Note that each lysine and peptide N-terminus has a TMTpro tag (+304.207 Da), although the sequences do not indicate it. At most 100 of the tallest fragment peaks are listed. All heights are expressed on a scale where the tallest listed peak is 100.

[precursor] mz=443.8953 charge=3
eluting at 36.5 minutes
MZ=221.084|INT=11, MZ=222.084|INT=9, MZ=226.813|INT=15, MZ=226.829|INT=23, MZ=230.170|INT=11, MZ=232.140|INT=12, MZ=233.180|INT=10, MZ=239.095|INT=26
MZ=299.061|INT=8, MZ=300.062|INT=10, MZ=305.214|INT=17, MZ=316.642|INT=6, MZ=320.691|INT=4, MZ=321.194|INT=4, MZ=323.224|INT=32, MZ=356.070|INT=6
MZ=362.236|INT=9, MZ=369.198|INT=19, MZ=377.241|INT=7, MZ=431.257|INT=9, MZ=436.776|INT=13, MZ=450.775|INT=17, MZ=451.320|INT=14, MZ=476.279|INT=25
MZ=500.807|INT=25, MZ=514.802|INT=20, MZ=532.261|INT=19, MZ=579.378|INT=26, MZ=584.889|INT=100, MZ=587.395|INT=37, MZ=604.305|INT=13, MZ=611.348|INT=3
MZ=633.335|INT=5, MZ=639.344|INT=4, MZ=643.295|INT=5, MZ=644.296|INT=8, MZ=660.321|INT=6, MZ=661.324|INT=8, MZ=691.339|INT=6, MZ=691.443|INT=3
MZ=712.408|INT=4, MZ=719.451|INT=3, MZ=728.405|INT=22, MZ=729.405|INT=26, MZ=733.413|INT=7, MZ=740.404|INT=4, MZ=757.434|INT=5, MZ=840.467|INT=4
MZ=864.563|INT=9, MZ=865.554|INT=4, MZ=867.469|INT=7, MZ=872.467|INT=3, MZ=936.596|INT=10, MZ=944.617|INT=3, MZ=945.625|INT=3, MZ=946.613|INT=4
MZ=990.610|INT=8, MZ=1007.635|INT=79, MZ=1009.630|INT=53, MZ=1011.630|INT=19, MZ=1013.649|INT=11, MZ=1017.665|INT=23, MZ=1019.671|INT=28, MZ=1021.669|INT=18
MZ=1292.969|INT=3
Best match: GNYSSDLNR (0.90)
Modified residues: only the fixed ones
Precursor error: -0.3 ppm
Matched intensity: 8%
Residues whose order the peaks leave open: S5-R9
Ions assigned: 476.279 = b(2) | 305.214 = whole tag | 604.305 = y(5) | 362.236 = b(1) | 691.339 = y(6) | 639.344 = b(3) | 611.348 = a(3)

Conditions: The protease here was trypsin. Data were collected on Orbitrap Fusion Lumos.